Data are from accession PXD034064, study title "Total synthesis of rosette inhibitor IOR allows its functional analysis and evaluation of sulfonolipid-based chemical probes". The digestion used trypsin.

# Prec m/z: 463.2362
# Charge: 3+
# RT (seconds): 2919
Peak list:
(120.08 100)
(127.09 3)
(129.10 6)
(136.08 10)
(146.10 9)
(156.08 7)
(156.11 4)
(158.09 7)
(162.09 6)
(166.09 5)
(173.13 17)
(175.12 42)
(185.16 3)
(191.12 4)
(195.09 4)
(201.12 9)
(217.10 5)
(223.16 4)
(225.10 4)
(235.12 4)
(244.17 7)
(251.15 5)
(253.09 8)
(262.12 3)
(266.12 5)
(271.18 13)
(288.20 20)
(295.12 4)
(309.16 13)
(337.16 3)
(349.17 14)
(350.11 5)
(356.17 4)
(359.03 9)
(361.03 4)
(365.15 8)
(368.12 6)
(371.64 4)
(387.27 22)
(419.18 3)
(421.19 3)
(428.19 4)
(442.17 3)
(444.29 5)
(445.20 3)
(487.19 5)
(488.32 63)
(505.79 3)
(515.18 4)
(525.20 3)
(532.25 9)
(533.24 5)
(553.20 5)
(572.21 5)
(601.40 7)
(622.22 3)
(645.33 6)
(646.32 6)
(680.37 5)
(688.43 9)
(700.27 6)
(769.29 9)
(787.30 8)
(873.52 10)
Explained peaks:
  120.08 imm F
  488.32 y(4)
  175.12 y(1)
  387.27 y(3)
  288.20 y(2)
  173.13 internal SL-CO
  271.18 y(2)-NH3
  873.52 y(8)
  769.29 b(7)-H2O
  688.43 y(6)
  201.12 internal SL
  787.30 b(7)
  253.09 internal DH
  158.09 y(1)-NH3
  601.40 y(5)
  368.12 internal DDH
  700.27 b(6)
  572.21 b(5)
  487.19 a(4)
  225.10 internal DH-CO
  195.09 internal HG
  515.18 b(4)
  505.79 y(9)²⁺
Top hit: FDDHGQSLTVLR
Assignment confidence: very strong
Formula: C60H94N18O20
Mass error: -1.7 ppm
Explained intensity: 63%
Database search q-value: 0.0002
Taxon: Salpingoeca rosetta
Order not fixed by the main ion series: F1-D3